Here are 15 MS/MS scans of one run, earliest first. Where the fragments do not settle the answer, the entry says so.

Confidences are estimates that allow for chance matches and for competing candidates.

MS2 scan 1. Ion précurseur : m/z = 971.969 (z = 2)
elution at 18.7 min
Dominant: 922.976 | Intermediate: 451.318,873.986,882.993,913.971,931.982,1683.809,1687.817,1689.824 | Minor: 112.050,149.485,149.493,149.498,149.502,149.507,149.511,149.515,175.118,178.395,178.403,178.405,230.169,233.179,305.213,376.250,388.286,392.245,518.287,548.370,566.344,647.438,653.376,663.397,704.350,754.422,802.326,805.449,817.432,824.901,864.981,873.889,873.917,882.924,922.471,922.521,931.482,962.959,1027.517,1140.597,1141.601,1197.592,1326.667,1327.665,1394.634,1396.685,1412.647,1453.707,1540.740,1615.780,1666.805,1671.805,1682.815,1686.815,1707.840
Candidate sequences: {"(tmtpro)-SGS(ph)GEIGSETSDK(tmtpro) with an M+1 precursor": "probable, 95%"}
Identified fragments: 922.976 is p-H3PO4 2+ iso1, 451.318 is y1, 962.959 is p-NH3 2+, 305.213 is tag ion, 518.287 is b3-H3PO4, 1027.517 is y7, 922.471 is p-H3PO4 2+, 1327.665 is y10 iso1, 653.376 is y3, 1141.601 is y8 iso1, 392.245 is b1, 704.350 is b5-H3PO4, 566.344 is y2, 817.432 is b6-H3PO4, 802.326 is b5, 754.422 is y4, 1326.667 is y10, 1140.597 is y8

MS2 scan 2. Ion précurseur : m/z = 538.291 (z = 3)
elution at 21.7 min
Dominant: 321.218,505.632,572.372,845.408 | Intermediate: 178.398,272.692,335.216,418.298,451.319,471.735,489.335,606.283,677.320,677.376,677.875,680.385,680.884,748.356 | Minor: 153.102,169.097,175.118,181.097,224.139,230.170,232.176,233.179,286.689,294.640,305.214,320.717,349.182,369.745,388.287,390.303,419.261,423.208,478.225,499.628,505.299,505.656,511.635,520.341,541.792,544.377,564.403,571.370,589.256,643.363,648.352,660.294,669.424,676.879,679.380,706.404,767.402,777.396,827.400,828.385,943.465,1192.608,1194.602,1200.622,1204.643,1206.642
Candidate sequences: not identified

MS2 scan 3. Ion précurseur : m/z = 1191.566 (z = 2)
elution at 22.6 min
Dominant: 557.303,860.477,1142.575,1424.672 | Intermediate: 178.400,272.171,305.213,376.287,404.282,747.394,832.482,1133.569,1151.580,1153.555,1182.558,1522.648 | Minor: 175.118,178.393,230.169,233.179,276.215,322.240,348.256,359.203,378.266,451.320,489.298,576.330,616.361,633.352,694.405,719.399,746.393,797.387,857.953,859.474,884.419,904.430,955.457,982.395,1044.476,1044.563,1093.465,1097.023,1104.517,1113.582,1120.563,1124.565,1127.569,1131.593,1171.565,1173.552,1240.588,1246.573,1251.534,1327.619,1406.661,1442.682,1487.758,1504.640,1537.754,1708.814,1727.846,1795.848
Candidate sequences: {"(tmtpro)-PSSGNIPSSPTASGGGS(ph)PTSPR": "confident, 99%"}
Identified fragments: 1142.575 is p-H3PO4 2+, 860.477 is b6, 1424.672 is y16-H3PO4, 557.303 is y5, 747.394 is b5, 272.171 is y2, 832.482 is a6, 1522.648 is y16, 1182.558 is p-H2O 2+, 1153.555 is y13-H3PO4, 305.213 is tag ion, 1131.593 is b9, 359.203 is y3, 1727.846 is b17-H3PO4, 576.330 is b3, 489.298 is b2, 1044.563 is b8, 1504.640 is y16-H2O, 1240.588 is y14-H3PO4, 884.419 is y10-H3PO4, 1251.534 is y13, 1113.582 is b9-H2O, 175.118 is y1, 719.399 is a5, 1795.848 is y20-H3PO4, 633.352 is b4, 1537.754 is y17-H3PO4, 1708.814 is y19-H3PO4, 955.457 is y11-H3PO4, 797.387 is y9-H3PO4, 1487.758 is b13, 1327.619 is y15-H3PO4, 982.395 is y10

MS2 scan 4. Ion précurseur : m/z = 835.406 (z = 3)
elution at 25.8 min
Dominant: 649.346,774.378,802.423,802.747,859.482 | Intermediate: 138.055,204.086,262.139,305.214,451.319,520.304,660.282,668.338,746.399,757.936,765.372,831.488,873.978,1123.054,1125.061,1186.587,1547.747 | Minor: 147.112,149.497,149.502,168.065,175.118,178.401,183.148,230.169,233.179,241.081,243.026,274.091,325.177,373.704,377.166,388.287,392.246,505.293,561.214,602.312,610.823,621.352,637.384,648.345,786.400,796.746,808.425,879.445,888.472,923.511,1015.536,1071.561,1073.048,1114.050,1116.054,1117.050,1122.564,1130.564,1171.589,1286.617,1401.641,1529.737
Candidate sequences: {"(tmtpro)-AGSEPRSGTN(deam)SPPPPFSDWGR": "unlikely, 20%", "(tmtpro)-AEPGSNGAGGQARPDGTPSSGSSR": "unlikely, 10%"}
Identified fragments (first sequence): 649.346 is b4, 520.304 is b3, 746.399 is b5, 305.214 is tag ion, 1130.564 is b9-NH3, 621.352 is a4, 175.118 is y1

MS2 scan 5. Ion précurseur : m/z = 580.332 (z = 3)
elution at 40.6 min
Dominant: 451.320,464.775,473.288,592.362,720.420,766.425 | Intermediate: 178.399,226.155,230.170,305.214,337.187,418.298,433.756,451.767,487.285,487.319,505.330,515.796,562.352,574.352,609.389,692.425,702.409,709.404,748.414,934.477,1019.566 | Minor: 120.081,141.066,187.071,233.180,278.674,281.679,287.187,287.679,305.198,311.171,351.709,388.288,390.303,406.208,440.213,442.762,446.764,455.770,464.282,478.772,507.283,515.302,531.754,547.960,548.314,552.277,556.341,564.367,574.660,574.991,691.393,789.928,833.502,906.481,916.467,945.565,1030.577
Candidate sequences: {"(tmtpro)-LSSQIS(-h2o)AGEEK(tmtpro)": "probable, 90%"}
Identified fragments: 766.425 is y4, 451.320 is y1, 720.420 is b4, 592.362 is b3, 505.330 is b2, 418.298 is b1, 562.352 is y2-H2O, 709.404 is y3, 574.352 is b3-H2O, 305.214 is tag ion, 692.425 is a4, 702.409 is b4-H2O, 748.414 is y4-H2O, 1019.566 is y7, 487.319 is b2-H2O, 311.171 is internal QIS(-h2o), 564.367 is a3, 187.071 is internal GE, 691.393 is y3-H2O, 574.991 is p-NH3 3+ iso1, 141.066 is internal S(-h2o)A, 390.303 is a1, 833.502 is b5, 281.679 is y2-H2O 2+, 574.660 is p-NH3 3+, 1030.577 is b8, 906.481 is y6

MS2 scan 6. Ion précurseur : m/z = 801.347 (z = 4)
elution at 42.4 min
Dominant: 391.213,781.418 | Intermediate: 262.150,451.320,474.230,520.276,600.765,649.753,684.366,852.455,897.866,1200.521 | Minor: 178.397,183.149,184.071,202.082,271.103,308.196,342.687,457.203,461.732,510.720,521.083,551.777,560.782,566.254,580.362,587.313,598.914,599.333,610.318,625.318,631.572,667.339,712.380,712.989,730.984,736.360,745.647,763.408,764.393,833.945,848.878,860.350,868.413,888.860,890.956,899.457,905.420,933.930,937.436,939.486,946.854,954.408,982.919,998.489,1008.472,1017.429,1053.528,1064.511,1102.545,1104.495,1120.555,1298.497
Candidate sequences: {"(tmtpro)-S(ph)RS(ph)RS(ph)PT(ph)PPSSAGLGSNSAPPIPDSR": "probable, 95%"}
Identified fragments: 781.418 is y7, 391.213 is y7 2+, 262.150 is y2, 684.366 is y6, 474.230 is y4, 649.753 is b7-H3PO4 2+, 897.866 is b13-H3PO4 2+, 852.455 is y8, 520.276 is internal PPIPD, 939.486 is y9, 946.854 is b13 2+, 1298.497 is b7-H3PO4, 954.408 is b14-H3PO4 2+, 308.196 is internal PPI, 764.393 is y7-NH3, 510.720 is b5-H3PO4 2+, 342.687 is y6 2+, 763.408 is y7-H2O, 587.313 is y5, 1053.528 is y10, 202.082 is internal SN, 457.203 is y4-NH3, 461.732 is y9-NH3 2+, 631.572 is b13 3+, 184.071 is internal SN-H2O, 982.919 is b15-H3PO4 2+, 667.339 is y6-NH3

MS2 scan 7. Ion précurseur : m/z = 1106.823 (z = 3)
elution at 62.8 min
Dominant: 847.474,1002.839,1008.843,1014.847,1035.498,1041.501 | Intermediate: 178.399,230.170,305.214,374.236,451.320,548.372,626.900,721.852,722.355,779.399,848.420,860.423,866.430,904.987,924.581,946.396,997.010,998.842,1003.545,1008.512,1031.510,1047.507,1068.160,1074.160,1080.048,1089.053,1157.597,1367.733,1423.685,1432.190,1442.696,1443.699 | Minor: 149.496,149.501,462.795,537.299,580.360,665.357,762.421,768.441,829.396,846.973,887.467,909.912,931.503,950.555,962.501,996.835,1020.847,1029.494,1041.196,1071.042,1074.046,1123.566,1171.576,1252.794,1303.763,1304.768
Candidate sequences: {"(tmtpro)-S(ph)YQNS(ph)PSS(ph)DDGIRPLPEYSTEK(tmtpro)": "likely, 70%", "(tmtpro)-S(ph)YQNS(ph)PS(ph)SDDGIRPLPEYSTEK(tmtpro)": "unlikely, 15%", "(tmtpro)-S(ph)YQNSPS(ph)S(ph)DDGIRPLPEYSTEK(tmtpro)": "unlikely, 15%"}
Identified fragments (first sequence): 847.474 is y12 2+, 1089.053 is y17-H3PO4 2+, 904.987 is y13 2+, 451.320 is y1, 1157.597 is y7, 946.396 is b5-H3PO4, 1367.733 is y9, 997.010 is y15-H3PO4 2+, 779.399 is b4-H3PO4, 1074.160 is p-H3PO4 3+, 305.214 is tag ion, 931.503 is y5, 537.299 is b2-H3PO4, 962.501 is y14 2+, 665.357 is b3-H3PO4, 762.421 is y10 2+, 580.360 is y2, 768.441 is y4

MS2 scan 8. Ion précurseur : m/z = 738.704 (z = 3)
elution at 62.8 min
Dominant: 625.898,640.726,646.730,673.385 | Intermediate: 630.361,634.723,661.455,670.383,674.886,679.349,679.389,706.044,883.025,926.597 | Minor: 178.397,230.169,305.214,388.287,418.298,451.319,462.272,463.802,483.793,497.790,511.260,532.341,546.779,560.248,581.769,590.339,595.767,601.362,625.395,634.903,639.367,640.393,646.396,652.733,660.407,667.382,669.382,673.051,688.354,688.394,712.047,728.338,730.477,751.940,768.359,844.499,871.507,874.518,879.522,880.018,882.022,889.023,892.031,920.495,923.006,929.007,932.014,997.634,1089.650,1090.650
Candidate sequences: {"(tmtpro)-LNS(ph)S(ph)PRAPVS(ph)PLK(tmtpro)": "confident, 99%"}
Identified fragments: 625.898 is y9-H3PO4 2+, 661.455 is y3, 706.044 is p-H3PO4 3+, 674.886 is y9 2+, 926.597 is y6-H3PO4, 451.319 is y1, 418.298 is b1, 511.260 is b6-H3PO4 2+, 997.634 is y7-H3PO4, 728.338 is b10-H3PO4 2+, 546.779 is b7-H3PO4 2+, 601.362 is b3-H3PO4, 730.477 is y4-H3PO4, 532.341 is b2, 595.767 is b7 2+, 768.359 is b4-H3PO4, 560.248 is b6 2+, 305.214 is tag ion, 463.802 is y6-H3PO4 2+

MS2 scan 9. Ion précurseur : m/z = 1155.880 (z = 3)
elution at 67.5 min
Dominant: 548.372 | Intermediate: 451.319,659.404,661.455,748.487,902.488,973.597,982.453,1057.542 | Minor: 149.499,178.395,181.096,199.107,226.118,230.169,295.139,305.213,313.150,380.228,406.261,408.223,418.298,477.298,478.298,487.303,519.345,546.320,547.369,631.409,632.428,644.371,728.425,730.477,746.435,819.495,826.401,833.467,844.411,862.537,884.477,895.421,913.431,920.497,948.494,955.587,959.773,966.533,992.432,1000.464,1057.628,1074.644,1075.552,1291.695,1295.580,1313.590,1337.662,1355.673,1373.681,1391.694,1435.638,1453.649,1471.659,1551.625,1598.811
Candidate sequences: {"(tmtpro)-TAS(ph)ISSSPS(ph)EGTPTVGSYGC(cam)TPQSLPK(tmtpro) with an M+1 precursor": "possible, 50%", "(tmtpro)-TAS(ph)ISSS(ph)PSEGTPTVGSYGC(cam)TPQSLPK(tmtpro) with an M+1 precursor": "unlikely, 25%", "(tmtpro)-TAS(ph)ISSSPSEGT(ph)PTVGSYGC(cam)TPQSLPK(tmtpro) with an M+1 precursor": "unlikely, 15%"}
Identified fragments (first sequence): 548.372 is y2, 973.597 is y6, 659.404 is b4-H3PO4, 748.487 is y4, 661.455 is y3, 451.319 is y1, 955.587 is y6-H2O, 1000.464 is b7-H2O, 826.401 is b5-H2O, 746.435 is b5-H3PO4, 226.118 is internal PQ, 546.320 is b3-H3PO4, 181.096 is internal TP-H2O, 487.303 is y6 2+, 295.139 is internal PQS-H2O, 920.497 is b7-H3PO4, 1291.695 is y9, 313.150 is internal PQS, 730.477 is y4-H2O, 1074.644 is y7, 478.298 is y6-H2O 2+, 1598.811 is y12, 477.298 is b2, 948.494 is y15 2+, 199.107 is internal TP, 1057.628 is y7-NH3, 913.431 is b6-H2O, 1551.625 is b12-H2O, 406.261 is b1, 1471.659 is b12-H3PO4, 1313.590 is b10-H3PO4, 305.213 is tag ion, 844.411 is b5, 833.467 is b6-H3PO4

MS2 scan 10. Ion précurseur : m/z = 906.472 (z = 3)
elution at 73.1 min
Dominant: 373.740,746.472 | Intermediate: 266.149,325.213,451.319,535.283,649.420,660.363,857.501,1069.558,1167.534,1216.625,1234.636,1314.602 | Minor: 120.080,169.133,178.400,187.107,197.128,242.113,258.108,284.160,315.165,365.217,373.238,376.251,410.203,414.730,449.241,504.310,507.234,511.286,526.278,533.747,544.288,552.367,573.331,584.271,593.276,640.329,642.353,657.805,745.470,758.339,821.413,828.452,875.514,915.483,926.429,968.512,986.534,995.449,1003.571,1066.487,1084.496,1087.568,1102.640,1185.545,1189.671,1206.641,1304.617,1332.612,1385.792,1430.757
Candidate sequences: {"(tmtpro)-AQS(ph)SPASATFPVSVQEPPTK(tmtpro)": "possible, 50%", "(tmtpro)-AQSS(ph)PASATFPVSVQEPPTK(tmtpro)": "possible, 45%"}
Identified fragments (first sequence): 746.472 is y4, 373.740 is y4 2+, 649.420 is y3, 1314.602 is b10-H2O, 660.363 is b4-H3PO4, 1167.534 is b9-H2O, 1234.636 is b10-H3PO4, 325.213 is y3 2+, 857.501 is y5-H2O, 451.319 is y1, 266.149 is internal PVS-H2O, 1332.612 is b10, 640.329 is internal PVSVQE, 1087.568 is b9-H3PO4, 875.514 is y5, 552.367 is y2, 511.286 is internal PVSVQ, 926.429 is b6, 1003.571 is y6, 284.160 is internal PVS, 169.133 is internal PV-CO, 573.331 is b3-H3PO4, 258.108 is internal QE, 1385.792 is y10, 828.452 is b6-H3PO4, 1066.487 is b8-H2O, 120.080 is F immonium, 758.339 is b4, 197.128 is internal PV, 1430.757 is b12-H3PO4, 504.310 is b2, 915.483 is b7-H3PO4, 1189.671 is y8, 376.251 is b1, 995.449 is b7-H2O, 1084.496 is b8, 1102.640 is y7, 1304.617 is a10, 315.165 is internal SVQ, 1185.545 is b9, 187.107 is internal VS

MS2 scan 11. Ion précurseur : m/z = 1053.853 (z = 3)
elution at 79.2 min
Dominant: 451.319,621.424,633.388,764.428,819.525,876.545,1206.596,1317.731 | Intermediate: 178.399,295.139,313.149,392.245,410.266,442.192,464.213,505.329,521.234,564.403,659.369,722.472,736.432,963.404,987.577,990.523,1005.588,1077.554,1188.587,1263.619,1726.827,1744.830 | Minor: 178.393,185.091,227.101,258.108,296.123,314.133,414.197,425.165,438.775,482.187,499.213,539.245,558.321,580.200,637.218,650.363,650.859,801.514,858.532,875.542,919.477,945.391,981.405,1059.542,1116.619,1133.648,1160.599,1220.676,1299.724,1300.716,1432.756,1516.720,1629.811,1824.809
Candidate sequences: {"(tmtpro)-SLQMPESEGPS(ph)SLDPSQEGPTGLK(tmtpro)": "possible, 55%", "(tmtpro)-SLQMPESEGPSS(ph)LDPSQEGPTGLK(tmtpro)": "possible, 40%"}
Identified fragments (first sequence): 764.428 is b4, 876.545 is y6, 451.319 is y1, 633.388 is b3, 819.525 is y5, 1206.596 is b8, 621.424 is y3, 1317.731 is y10, 1005.588 is y7, 1263.619 is b9, 659.369 is y10 2+, 990.523 is b6, 442.192 is internal PSQE, 564.403 is y2, 505.329 is b2, 1077.554 is b7, 736.432 is a4, 313.149 is internal PSQ, 410.266 is y5 2+, 987.577 is y7-H2O, 392.245 is b1, 722.472 is y4, 1188.587 is b8-H2O, 295.139 is internal PSQ-H2O, 1744.830 is b14-H3PO4, 650.859 is y10-NH3 2+, 1116.619 is y8-NH3, 1629.811 is b13-H3PO4, 1133.648 is y8, 499.213 is internal PSQEG, 1432.756 is y11, 558.321 is y8-H2O 2+, 1220.676 is y9, 227.101 is internal PE, 1299.724 is y10-H2O, 580.200 is internal PS(ph)SLD, 1516.720 is b12-H3PO4, 296.123 is internal PES-H2O, 438.775 is y6 2+, 1059.542 is b7-H2O, 185.091 is internal PS, 858.532 is y6-H2O, 258.108 is internal QE, 801.514 is y5-H2O, 1824.809 is b14-H2O, 650.363 is y10-H2O 2+, 314.133 is internal PES

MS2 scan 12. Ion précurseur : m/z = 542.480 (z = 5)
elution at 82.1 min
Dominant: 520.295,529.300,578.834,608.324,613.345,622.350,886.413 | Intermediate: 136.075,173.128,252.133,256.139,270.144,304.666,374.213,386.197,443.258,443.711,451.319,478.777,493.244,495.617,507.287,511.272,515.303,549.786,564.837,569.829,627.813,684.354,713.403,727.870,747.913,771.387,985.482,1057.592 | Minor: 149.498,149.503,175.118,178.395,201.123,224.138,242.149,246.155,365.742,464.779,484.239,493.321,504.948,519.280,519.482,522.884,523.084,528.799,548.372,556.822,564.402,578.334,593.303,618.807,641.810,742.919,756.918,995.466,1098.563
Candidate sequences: {"(tmtpro)-PRPTEATVSLS(ph)SLVDYPHQAR": "probable, 90%", "(tmtpro)-PRPTEATVSLSS(ph)LVDYPHQAR": "unlikely, 5%"}
Identified fragments (first sequence): 529.300 is b7 2+, 622.350 is b9 2+, 608.324 is y5, 578.834 is b8 2+, 886.413 is y7, 520.295 is b7-H2O 2+, 613.345 is b9-H2O 2+, 771.387 is y6, 478.777 is b6 2+, 493.244 is y8 2+, 304.666 is y5 2+, 985.482 is y8, 386.197 is y6 2+, 136.075 is Y immonium, 443.711 is y7 2+, 443.258 is b5 2+, 173.128 is internal TV-CO, 511.272 is y4, 256.139 is y4 2+, 569.829 is b8-H2O 2+, 1057.592 is b7, 374.213 is y3, 713.403 is b11-H3PO4 2+, 727.870 is y13-H3PO4 2+, 684.354 is y12-H3PO4 2+, 627.813 is y11-H3PO4 2+, 549.786 is y9 2+, 756.918 is b12-H3PO4 2+, 523.084 is p-H3PO4 5+ iso1, 201.123 is internal TV, 484.239 is y8-H2O 2+, 246.155 is y2, 1098.563 is y9, 175.118 is y1, 593.303 is y10 2+, 522.884 is p-H3PO4 5+

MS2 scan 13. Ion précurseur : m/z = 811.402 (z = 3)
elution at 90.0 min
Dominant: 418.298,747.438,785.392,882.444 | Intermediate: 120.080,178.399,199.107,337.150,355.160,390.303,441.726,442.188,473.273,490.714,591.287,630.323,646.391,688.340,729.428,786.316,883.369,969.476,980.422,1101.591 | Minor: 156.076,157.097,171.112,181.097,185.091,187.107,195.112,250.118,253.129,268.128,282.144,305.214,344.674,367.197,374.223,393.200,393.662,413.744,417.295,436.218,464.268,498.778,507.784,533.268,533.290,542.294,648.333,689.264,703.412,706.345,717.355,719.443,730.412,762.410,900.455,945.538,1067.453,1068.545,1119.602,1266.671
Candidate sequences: {"(tmtpro)-IPMTPTSSFVSPPPPTAS(ph)PH": "probable, 90%", "(tmtpro)-IPMTPTSSFVSPPPPT(ph)ASPH": "unlikely, 10%"}
Identified fragments (first sequence): 747.438 is b4, 418.298 is b1, 882.444 is y9-H3PO4, 785.392 is y8-H3PO4, 688.340 is y7-H3PO4, 980.422 is y9, 646.391 is b3, 120.080 is F immonium, 883.369 is y8, 1101.591 is b8-H2O, 786.316 is y7, 969.476 is y10-H3PO4, 490.714 is y9 2+, 441.726 is y9-H3PO4 2+, 199.107 is internal TP, 729.428 is b4-H2O, 442.188 is y8 2+, 591.287 is y6-H3PO4, 390.303 is a1, 253.129 is y2, 171.112 is internal TP-CO, 393.662 is y7 2+, 1067.453 is y10, 1119.602 is b8, 393.200 is y8-H3PO4 2+, 689.264 is y6, 344.674 is y7-H3PO4 2+, 305.214 is tag ion, 945.538 is b6, 1068.545 is y11-H3PO4, 157.097 is internal SP-CO, 185.091 is internal SP, 1266.671 is b9, 181.097 is internal TP-H2O, 367.197 is internal PPTA, 195.112 is internal PP, 156.076 is y1, 719.443 is a4, 282.144 is internal SPP, 187.107 is internal VS

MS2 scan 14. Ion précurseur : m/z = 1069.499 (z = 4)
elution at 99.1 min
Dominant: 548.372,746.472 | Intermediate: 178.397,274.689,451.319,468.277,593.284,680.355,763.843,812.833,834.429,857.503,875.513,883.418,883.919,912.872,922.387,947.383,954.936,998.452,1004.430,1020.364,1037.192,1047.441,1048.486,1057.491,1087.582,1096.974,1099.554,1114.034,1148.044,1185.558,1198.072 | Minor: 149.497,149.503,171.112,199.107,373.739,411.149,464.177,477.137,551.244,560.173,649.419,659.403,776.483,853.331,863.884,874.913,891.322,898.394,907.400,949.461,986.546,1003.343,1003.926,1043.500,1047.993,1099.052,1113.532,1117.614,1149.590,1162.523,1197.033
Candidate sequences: {"(tmtpro)-YPDRS(ph)LS(ph)PEDAES(ph)LSVLSVPSPDTANQEPTPK(tmtpro)": "possible, 50%", "(tmtpro)-YPDRS(ph)LS(ph)PEDAESLSVLSVPS(ph)PDTANQEPTPK(tmtpro)": "unlikely, 25%", "(tmtpro)-YPDRS(ph)LS(ph)PEDAESLS(ph)VLSVPSPDTANQEPTPK(tmtpro)": "unlikely, 20%"}
Identified fragments (first sequence): 746.472 is y4, 548.372 is y2, 468.277 is b1, 1185.558 is b7-H3PO4, 451.319 is y1, 274.689 is y2 2+, 1047.441 is b15-H3PO4 2+, 875.513 is y5, 857.503 is y5-H2O, 680.355 is b3, 834.429 is y13-H2O 2+, 812.833 is b10 2+, 593.284 is b7-H3PO4 2+, 1096.974 is b16-H3PO4 2+, 912.872 is b12 2+, 763.843 is b10-H3PO4 2+, 947.383 is b13-H3PO4 2+, 1004.430 is b14-H3PO4 2+ iso1, 1197.033 is b18-H3PO4 2+, 171.112 is internal PT-CO, 649.419 is y3, 863.884 is b12-H3PO4 2+, 199.107 is internal PT, 373.739 is y4 2+, 1117.614 is y7, 1003.926 is b14-H3PO4 2+, 986.546 is y6-NH3

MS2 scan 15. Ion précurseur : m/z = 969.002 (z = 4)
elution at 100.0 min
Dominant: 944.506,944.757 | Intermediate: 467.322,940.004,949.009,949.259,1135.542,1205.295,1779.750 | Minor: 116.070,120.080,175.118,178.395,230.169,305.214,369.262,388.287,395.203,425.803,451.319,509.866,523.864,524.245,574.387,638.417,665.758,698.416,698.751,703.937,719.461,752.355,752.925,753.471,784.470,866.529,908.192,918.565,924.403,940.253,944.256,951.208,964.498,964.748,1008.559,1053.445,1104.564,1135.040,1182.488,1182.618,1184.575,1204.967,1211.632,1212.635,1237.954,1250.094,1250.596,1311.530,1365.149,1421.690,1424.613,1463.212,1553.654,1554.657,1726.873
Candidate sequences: {"(tmtpro)-K(tmtpro)LT(ph)LTQMVGK(tmtpro)PEELEEEGDVEEGYR with an M+1 precursor": "confident, 98%"}
Identified fragments: 944.506 is p-H3PO4 4+ iso1, 944.757 is p-H3PO4 4+ iso2, 1779.750 is y15, 1135.542 is y17 2+ iso1, 467.322 is b3-H3PO4 2+, 752.355 is y6, 964.748 is p-NH3 4+ iso1, 964.498 is p-NH3 4+, 924.403 is y8, 703.937 is b7-H3PO4 2+, 523.864 is b4-H3PO4 2+, 395.203 is y3, 1250.596 is y19 2+ iso1, 425.803 is b2 2+, 1135.040 is y17 2+, 698.751 is b10 3+ iso1, 638.417 is b6-H3PO4 2+, 305.214 is tag ion, 1182.488 is y10, 1053.445 is y9, 369.262 is b1 2+, 1311.530 is y11, 524.245 is y4, 753.471 is b8-H3PO4 2+, 944.256 is p-H3PO4 4+, 1184.575 is y18 2+, 175.118 is y1, 1424.613 is y12, 574.387 is b5-H3PO4 2+, 1250.094 is y19 2+, 698.416 is b10 3+, 1554.657 is y13 iso1, 1553.654 is y13, 752.925 is b7 2+

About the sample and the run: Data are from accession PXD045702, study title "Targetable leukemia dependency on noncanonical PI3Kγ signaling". Organism(s): Homo sapiens. Urea lysis, reduction/alkylation, LysC/trypsin digestion, TMTpro-18plex labelling, Fe-NTA phosphopeptide enrichment (mini-phos), StageTip desalting; nanoLC on Accucore C18 column, Orbitrap Fusion Lumos with FAIMSpro, high-resolution MS2. Conditions of this sample: extract: phosphopeptide enrichment (Fe-NTA). Enzyme used for proteolysis: trypsin. Recorded with HCD fragmentation (instrument: Orbitrap Fusion Lumos).